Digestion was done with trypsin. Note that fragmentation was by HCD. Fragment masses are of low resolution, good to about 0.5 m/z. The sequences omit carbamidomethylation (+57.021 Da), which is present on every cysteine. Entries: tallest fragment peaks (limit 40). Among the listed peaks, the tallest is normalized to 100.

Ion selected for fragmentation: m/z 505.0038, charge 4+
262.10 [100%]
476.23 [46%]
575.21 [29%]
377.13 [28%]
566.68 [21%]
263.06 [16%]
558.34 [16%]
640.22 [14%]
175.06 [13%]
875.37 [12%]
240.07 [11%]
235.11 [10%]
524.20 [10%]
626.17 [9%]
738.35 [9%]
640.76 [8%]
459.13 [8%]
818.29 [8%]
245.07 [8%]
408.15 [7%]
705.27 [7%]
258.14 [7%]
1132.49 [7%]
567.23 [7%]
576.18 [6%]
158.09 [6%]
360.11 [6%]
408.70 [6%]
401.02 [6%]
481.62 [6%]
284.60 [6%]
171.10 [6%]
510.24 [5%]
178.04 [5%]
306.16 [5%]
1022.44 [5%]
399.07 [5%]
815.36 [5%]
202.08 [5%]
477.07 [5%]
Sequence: KEPAHHDFLGFYVVDSR - 99%
Chemical formula: C93H133N25O26 | Calculated monoisotopic mass: 2015.9854 Da | Precursor error: +0.4 ppm | Backbone bonds with an ion: 10 of 16 | Order taken from the database: K1-E2, A4-D7, F8-G10
Identified fragments: y1 at 175.06; y2 at 262.10; y3 at 377.13; y4 at 476.23; y5 at 575.21; y6 at 738.35; b2 at 258.14; b3²⁺ at 178.04; b7 at 815.36; b10 at 1132.49; b10²⁺ at 566.68; b11²⁺ at 640.22; y1-NH3 at 158.09; y2-NH3 at 245.07; y3-NH3 at 360.11; y4-NH3 at 459.13; b2-H2O at 240.07; y4 isotope at 477.07; y5 isotope at 576.18